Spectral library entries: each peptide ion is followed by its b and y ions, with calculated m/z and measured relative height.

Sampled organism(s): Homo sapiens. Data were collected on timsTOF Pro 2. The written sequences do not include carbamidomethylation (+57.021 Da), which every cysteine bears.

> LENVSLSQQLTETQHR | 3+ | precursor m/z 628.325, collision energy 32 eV
312.178 42 y2
357.177 56 b3
440.236 36 y3
541.284 52 y4
543.277 6 b5
614.307 12 y10++
656.361 49 b6
670.327 59 y5
670.849 53 y11++
714.365 66 y12++
763.900 100 y13++
771.374 33 y6
820.921 31 y14++
884.458 61 y7
885.442 64 y15++
999.511 31 b9
1012.517 25 y8
1140.576 38 y9
1227.608 32 y10
1427.724 12 y12

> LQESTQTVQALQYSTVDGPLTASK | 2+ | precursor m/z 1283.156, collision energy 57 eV
406.230 67 y4
616.366 83 y6
673.388 52 y7
687.331 41 b6
788.378 65 b7
788.415 46 y8
887.447 66 b8
988.531 38 y10
1075.563 100 y11
1199.627 43 b11
1479.769 57 y14

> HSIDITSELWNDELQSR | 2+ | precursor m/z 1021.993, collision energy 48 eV
262.151 71 y2
390.210 67 y3
453.209 29 b4
566.293 64 b5
632.336 33 y5
667.341 100 b6
754.373 36 b7
861.406 26 y7
883.416 42 b8
996.500 34 b9
1047.485 75 y8
1160.569 26 y9
1376.644 6 y11

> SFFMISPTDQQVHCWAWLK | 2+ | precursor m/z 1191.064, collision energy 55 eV
382.176 100 b3
513.217 85 b4
517.313 44 y4
626.301 40 b5
703.393 36 y5
863.423 49 y6
911.433 28 b8
1000.482 31 y7
1099.551 6 y8
1355.668 10 y10
1381.646 29 b12

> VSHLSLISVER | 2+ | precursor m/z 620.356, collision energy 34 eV
324.167 69 b3
403.230 36 y3
437.251 37 b4
490.262 44 y4
524.283 54 b5
603.346 53 y5
637.367 82 b6
716.430 35 y6
750.451 60 b7
803.462 86 y7
916.546 100 y8
1053.605 44 y9
1140.637 23 y10

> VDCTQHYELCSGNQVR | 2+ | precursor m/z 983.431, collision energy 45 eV
274.187 29 y2
375.133 30 b3
402.246 20 y3
476.181 16 b4
516.289 10 y4
573.310 35 y5
604.240 17 b5
660.342 31 y6
741.298 100 b6
820.373 56 y7
904.362 63 b7
933.457 48 y8
1033.404 13 b8
1062.500 40 y9
1146.488 26 b9
1225.563 32 y10
1306.519 16 b10
1362.622 40 y11
1393.551 13 b11
1591.728 24 y13

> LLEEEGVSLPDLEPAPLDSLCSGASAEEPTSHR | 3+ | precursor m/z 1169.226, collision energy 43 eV
356.218 28 b3
485.261 48 b4
571.265 61 y11++
614.303 75 b5
671.325 56 b6
726.353 32 y6
770.393 40 b7
855.396 26 y7
857.425 37 b8
926.433 10 y8
957.437 66 y18++
970.509 33 b9
1041.481 39 y20++
1162.545 39 y22++
1182.589 43 b11
1268.585 100 y24++
1325.127 48 y25++
1368.643 20 y26++
1575.730 48 y30++

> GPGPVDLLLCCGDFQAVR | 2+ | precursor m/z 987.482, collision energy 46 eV
274.187 44 y2
309.156 33 b4
408.224 39 b5
523.251 28 b6
620.352 7 y5
636.335 67 b7
735.378 30 y6
749.419 22 b8
792.400 47 y7
862.503 38 b9
952.431 100 y8
1022.534 35 b10
1112.461 18 y9
1225.545 20 y10
1338.629 31 y11
1354.613 29 b13
1451.713 36 y12
1566.740 24 y13
1629.740 40 b15

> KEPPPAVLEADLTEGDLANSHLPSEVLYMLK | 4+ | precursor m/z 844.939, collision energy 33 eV
481.271 55 b9++
516.790 26 b10++
574.303 53 b11++
620.340 71 b6
630.845 52 b12++
681.369 100 b13++
719.409 58 b7
745.891 99 b14++
766.453 83 y6
774.401 39 b15++
831.915 58 b16++
832.493 36 b8
895.496 55 y7
943.988 89 y17++
1008.509 64 y18++
1032.572 39 b10
1059.033 97 y19++
1147.599 36 b11
1192.665 17 y10
1208.607 64 y22++

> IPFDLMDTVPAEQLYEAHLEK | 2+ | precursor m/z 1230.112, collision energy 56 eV
473.239 39 b4
526.298 32 y4
586.324 32 b5
597.336 34 y5
832.391 100 b7
889.441 67 y7
933.439 14 b8
1032.507 62 b9
1129.560 39 b10
1130.584 29 y9
1427.717 42 y12

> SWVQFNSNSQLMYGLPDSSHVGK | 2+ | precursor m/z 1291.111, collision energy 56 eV
274.119 100 b2
303.203 37 y3
762.357 53 b6
826.405 23 y8
996.511 36 y10
1290.615 54 y12
1291.607 36 b11
1531.757 9 y14

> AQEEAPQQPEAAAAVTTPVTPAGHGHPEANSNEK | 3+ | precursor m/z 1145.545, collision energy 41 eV
458.188 94 b4
529.225 97 b5
754.337 11 b7
871.416 81 y17++
882.395 36 b8
972.464 48 y19++
1021.998 81 y20++
1277.120 100 y26++
1453.705 57 y29++

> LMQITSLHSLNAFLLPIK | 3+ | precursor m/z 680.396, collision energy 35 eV
357.250 42 y3
462.752 100 b8++
470.334 54 y4
583.418 60 y5
626.874 51 y11++
726.932 42 y13++
777.456 65 y14++
785.427 42 b14++
833.998 75 y15++
898.027 23 y16++
915.566 39 y8
924.497 16 b8
1115.682 47 y10